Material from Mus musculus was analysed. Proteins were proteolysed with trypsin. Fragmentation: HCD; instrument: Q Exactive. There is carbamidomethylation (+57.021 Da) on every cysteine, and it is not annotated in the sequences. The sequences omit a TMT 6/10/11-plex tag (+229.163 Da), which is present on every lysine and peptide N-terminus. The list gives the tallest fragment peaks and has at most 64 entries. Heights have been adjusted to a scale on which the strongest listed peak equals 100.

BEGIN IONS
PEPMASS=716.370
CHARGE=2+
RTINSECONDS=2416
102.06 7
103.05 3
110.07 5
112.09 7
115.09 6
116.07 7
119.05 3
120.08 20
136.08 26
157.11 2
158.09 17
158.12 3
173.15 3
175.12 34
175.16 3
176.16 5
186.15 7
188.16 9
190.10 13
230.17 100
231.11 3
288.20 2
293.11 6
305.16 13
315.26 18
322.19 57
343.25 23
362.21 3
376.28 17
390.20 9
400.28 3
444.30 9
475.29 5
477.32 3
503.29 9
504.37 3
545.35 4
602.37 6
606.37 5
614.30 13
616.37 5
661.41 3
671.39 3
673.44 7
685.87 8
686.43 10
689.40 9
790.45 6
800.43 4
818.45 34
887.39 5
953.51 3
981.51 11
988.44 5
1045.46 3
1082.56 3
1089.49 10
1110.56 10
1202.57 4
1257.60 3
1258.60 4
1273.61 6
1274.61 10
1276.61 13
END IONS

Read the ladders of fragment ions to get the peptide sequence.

From precursor m/z 716.370 and charge 2+, the neutral mass comes to 1430.725 Da.

From the C-terminus, the y series, with water plus one proton (19.018) as its origin:
y1 175.12: +156.10 = R
y2 322.19: +147.07 = F
y4 614.30: +292.11 = maybe E + Y; order not shown
y? 887.39: +273.09 = an unassigned stretch
y? 988.44: +101.05 = T
y? 1089.49: +101.05 = T
Step from the final y ion to the whole peptide (MH+): 342.24 = L/I with the terminal +229.16

b series from the N-terminal end, starting value H+ (1.007):
b1 343.25: +342.24 = L/I with the terminal +229.16
b2 444.30: +101.05 = T
b3 545.35: +101.05 = T
b4 602.37: +57.02 = G
b5 689.40: +87.03 = S
b6 818.45: +129.05 = E
b7 981.51: +163.06 = Y
b8 1110.56: +129.05 = maybe E
From: last b ion; to: whole peptide (MH+ - H2O); difference: 303.16 = maybe F + R; order not shown

Putting the steps together: LTTGSEY{129.05}FR. This is not a full sequence. Each L may be isoleucine.

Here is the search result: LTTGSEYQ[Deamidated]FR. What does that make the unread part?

- Q[Deamidated]: calculated 129.043, observed 129.05
Whole peptide: calculated 1430.724 Da, measured 1430.725.

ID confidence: confident
Peak identities: 175.12 y1 | 322.19 y2 | 614.30 y4 | 887.39 y7 | 988.44 y8 | 1089.49 y9 | 343.25 b1 | 444.30 b2 | 545.35 b3 | 602.37 b4 | 689.40 b5 | 818.45 b6 | 981.51 b7 | 1110.56 b8 | 157.11 y1-18 | 158.09 y1-17 | 305.16 y2-17 | 671.39 b5-18 | 800.43 b6-18 | 315.26 a1 | 661.41 a5 | 790.45 a6 | 953.51 a7 | 1082.56 a8 | 293.11 int. EY | 102.06 Imm-E | 112.09 Imm-R-17 | 120.08 Imm-F | 136.08 Imm-Y | 230.17 intact tag